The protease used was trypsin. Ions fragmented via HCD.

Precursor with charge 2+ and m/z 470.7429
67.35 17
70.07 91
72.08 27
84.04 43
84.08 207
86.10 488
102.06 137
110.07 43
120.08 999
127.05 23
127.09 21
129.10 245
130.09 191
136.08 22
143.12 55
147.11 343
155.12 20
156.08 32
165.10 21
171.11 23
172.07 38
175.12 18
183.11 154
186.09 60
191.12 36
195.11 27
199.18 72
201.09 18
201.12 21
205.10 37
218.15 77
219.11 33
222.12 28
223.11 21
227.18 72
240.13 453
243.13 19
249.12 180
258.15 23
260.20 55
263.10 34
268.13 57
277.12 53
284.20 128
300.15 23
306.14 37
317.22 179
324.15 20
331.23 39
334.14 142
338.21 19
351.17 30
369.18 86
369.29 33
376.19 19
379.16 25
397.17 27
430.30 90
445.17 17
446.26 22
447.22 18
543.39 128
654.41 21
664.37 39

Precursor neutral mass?
Neutral mass = 2 × (m/z − 1.00728) = 939.471 Da.

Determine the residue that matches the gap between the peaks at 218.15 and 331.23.
The residue matching the gap of 113.08 is leucine or isoleucine (L/I), residue mass 113.08.

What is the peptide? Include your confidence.
FEAFDLAK
Posterior probability: 98%

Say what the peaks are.
147.11 y1 | 218.15 y2 | 331.23 y3 | 446.26 y4 | 664.37 y6 | 277.12 b2 | 129.10 y1-H2O | 130.09 y1-NH3 | 201.12 y2-NH3 | 249.12 a2 | 191.12 internal AF-CO | 201.09 internal EA | 219.11 internal AF | 263.10 internal FD | 300.15 internal DLA | 334.14 internal AFD | 376.19 internal FDL | 447.22 internal AFDL | 84.04 imm(E-H2O) | 84.08 imm(K-NH3) | 86.10 imm(L/I) | 102.06 imm(E) | 120.08 imm(F)